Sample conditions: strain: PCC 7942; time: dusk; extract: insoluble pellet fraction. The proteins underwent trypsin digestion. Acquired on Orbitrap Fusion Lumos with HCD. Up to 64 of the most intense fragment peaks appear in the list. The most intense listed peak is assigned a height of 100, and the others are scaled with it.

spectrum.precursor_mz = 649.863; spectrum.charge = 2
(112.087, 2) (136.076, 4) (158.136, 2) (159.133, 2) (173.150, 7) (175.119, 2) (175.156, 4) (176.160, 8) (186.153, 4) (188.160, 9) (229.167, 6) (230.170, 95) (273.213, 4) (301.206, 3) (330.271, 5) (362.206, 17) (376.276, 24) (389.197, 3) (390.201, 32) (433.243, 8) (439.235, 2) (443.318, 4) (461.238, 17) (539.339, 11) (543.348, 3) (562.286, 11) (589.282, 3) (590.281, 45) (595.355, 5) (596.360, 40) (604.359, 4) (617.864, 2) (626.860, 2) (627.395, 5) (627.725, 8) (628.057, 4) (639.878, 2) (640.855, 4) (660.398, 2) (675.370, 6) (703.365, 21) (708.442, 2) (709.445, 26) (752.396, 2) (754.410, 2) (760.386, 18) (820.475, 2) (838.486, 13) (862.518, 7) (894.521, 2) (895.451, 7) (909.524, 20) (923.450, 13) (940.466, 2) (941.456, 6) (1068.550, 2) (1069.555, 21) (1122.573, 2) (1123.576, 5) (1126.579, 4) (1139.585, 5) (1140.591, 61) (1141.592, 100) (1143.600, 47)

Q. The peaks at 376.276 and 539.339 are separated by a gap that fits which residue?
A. Difference 163.063, in line with tyrosine (Y) (residue mass 163.063).

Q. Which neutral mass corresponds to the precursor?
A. Taking the proton mass 1.00728 off the m/z and then multiplying by 2 gives 1297.711 Da.

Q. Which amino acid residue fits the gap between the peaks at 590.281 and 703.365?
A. They sit 113.084 apart, and that matches leucine or isoleucine (L/I) (residue mass 113.084).

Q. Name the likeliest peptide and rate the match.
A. (tmt)-C(cam)AELGYK(tmt)
Certainty: 0.99

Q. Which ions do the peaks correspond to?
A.
mz,ion
136.08,imm. Y
230.17,intact tag
362.21,a1
376.28,y1
390.20,b1
433.24,a2
461.24,b2
539.34,y2
562.29,a3
590.28,b3
596.36,y3
640.86,prec-H2O++
675.37,a4
703.37,b4
709.45,y4
760.39,b5
820.48,y5-H2O
838.49,y5
895.45,a6
909.52,y6
923.45,b6

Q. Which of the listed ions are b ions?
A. b1, b2, b3, b4, b5 and b6.